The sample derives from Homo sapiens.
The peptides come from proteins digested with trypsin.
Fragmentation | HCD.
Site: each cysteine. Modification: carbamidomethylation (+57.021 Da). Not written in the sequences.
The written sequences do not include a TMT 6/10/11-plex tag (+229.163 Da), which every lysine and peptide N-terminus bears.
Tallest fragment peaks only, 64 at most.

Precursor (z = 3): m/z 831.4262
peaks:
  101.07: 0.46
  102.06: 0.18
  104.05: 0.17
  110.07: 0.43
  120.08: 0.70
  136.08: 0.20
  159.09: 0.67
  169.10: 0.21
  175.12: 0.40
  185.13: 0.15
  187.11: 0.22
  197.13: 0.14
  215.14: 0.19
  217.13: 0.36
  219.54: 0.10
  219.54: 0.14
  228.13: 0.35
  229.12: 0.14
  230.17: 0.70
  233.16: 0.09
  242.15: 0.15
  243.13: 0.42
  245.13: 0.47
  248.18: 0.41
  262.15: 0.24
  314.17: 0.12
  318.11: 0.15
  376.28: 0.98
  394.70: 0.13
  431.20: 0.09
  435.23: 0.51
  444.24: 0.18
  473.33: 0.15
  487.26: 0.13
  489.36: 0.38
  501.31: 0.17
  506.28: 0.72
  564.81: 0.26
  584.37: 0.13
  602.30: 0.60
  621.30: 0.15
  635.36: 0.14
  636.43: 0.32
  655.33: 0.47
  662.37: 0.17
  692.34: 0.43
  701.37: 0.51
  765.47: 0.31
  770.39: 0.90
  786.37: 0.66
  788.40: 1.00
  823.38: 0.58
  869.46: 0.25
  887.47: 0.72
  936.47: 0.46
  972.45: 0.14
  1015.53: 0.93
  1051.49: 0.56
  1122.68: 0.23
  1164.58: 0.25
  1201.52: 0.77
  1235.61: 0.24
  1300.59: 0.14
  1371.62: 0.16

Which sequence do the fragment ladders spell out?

The precursor at m/z 831.4262, charge 3+, has a neutral mass of 2491.257 Da.

The y series is read from the C-terminus and starts from water plus a proton (19.018):
y1 175.12: +156.10 = R
y2 262.15: +87.03 = S
y4 506.28: +244.13 = maybe F + P, or L/I + M; order not shown
y5 621.30: +115.02 = D
y6 692.34: +71.04 = A
y7 823.38: +131.04 = M
y8 936.47: +113.09 = L/I
y9 1051.49: +115.02 = D
y10 1164.58: +113.09 = L/I
y11 1235.61: +71.03 = A
Between the last y ion and the whole peptide (MH+): 1256.65 = a gap that this step does not resolve

b-ion ladder, read starting at the N-terminus, from a single proton (1.007):
b(n) 602.30: +601.29 = a gap that this step does not resolve
b(n) 701.37: +99.07 = V
b(n) 788.40: +87.03 = S
b(n) 887.47: +99.07 = V
b(n) 1015.53: +128.06 = Q

Between the cleavages of b 1015.53 and y 1235.61, by the precursor mass: 242.13 = maybe E + L/I; order not shown

So far the sequence reads {601.29}VSVQ{242.13}ALDLMAD{244.13}SR, with masses in place of the unread parts. Read L as L or I.

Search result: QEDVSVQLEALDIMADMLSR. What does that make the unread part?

[TMT6plex]-QED accounts for the 601.29 gap (calc. 601.291).
LE accounts for the 242.13 gap (calc. 242.127).
ML accounts for the 244.13 gap (calc. 244.125).
Its calculated mass is 2491.250 Da, and the precursor gives 2491.257.

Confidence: near certain, 99%
Ions assigned: 175.12 y1, 262.15 y2, 506.28 y4, 621.30 y5, 692.34 y6, 823.38 y7, 936.47 y8, 1051.49 y9, 1164.58 y10, 1235.61 y11, 602.30 b3, 701.37 b4, 788.40 b5, 887.47 b6, 1015.53 b7, 770.39 b5-H2O, 869.46 b6-H2O, 169.10 internal-VS-H2O, 185.13 internal-AL, 187.11 internal-VS, 215.14 internal-LE-CO, 228.13 internal-VQ, 229.12 internal-LD, 242.15 internal-QL, 243.13 internal-LE, 314.17 internal-LEA, 318.11 internal-MAD, 431.20 internal-DIMA, 101.07 immonium Q, 102.06 immonium E, 104.05 immonium M, 230.17 intact tag